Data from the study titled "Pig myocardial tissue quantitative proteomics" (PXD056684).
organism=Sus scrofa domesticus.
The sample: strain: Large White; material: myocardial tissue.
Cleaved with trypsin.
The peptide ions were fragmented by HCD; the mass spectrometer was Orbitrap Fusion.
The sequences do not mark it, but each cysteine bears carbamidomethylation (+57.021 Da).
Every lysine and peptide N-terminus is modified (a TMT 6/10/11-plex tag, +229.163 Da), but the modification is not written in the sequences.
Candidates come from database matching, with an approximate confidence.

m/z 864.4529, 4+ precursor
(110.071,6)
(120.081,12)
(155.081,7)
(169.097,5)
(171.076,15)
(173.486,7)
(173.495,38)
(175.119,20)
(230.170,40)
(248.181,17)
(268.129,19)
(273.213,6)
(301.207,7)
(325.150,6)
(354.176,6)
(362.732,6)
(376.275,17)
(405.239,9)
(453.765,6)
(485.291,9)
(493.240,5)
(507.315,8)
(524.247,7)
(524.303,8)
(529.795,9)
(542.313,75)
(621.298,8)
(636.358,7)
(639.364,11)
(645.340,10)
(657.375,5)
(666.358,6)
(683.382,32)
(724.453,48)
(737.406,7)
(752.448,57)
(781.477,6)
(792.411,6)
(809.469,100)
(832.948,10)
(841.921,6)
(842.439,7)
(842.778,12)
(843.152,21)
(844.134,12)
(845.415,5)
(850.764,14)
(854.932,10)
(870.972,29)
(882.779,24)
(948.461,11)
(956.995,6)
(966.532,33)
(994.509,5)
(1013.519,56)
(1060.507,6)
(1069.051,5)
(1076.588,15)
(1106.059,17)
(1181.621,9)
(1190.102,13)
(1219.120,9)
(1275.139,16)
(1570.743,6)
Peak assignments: none made
Peptide call: unassigned